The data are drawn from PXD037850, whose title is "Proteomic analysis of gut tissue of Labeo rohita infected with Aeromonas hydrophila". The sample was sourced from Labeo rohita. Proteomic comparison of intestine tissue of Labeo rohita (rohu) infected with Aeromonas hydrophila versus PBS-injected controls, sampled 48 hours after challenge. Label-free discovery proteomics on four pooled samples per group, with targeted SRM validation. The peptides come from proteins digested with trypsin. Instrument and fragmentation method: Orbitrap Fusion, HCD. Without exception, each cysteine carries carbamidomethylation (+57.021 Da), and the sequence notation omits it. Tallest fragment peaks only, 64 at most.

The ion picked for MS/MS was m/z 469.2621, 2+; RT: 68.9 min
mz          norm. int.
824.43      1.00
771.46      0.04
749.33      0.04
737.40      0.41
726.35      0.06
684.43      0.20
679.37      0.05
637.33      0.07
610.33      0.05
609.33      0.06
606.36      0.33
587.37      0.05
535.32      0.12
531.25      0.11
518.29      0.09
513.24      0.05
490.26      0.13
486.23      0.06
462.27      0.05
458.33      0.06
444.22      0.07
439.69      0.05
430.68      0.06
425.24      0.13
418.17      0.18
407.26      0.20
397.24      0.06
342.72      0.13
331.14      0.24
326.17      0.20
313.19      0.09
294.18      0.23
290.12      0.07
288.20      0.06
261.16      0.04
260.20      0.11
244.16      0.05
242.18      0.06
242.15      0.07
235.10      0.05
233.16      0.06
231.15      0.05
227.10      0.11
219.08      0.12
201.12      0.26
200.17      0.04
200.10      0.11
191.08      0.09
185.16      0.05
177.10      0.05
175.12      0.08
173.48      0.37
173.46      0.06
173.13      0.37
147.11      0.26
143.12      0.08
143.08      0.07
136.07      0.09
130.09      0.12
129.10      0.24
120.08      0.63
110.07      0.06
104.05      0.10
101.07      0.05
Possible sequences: {"ISMAQLFK": "99%"}
PTMs: none; Elemental formula: C43H72N10O11S; Mass error: -0.7 ppm; Matched intensity: 65%; Bonds covered: 7 of 7; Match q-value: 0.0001
Peaks accounted for: y1 147.11, y2 294.18, y3 407.26, y4 535.32, y5 606.36, y6 737.40, y7 824.43, b2 201.12, b5 531.25, y1-H2O 129.10, y1-NH3 130.09, y4-NH3 518.29, b5-H2O 513.24, a2 173.13, internal SM-CO 191.08, internal AQ 200.10, internal SM 219.08, internal LF-CO 233.16, internal QL 242.15, internal LF 261.16, internal SMA 290.12, internal AQL 313.19, internal MAQ 331.14, internal SMAQ 418.17, internal MAQL 444.22, imm Q 101.07, imm M 104.05, imm F 120.08
Probable co-eluting peptide: KVDFFSPEVVIK, 3+, precursor 469.93. Ions: y2 260.20, y4 458.33, b4 490.26, y5 587.37, b5 637.33, y6 684.43, y7 771.46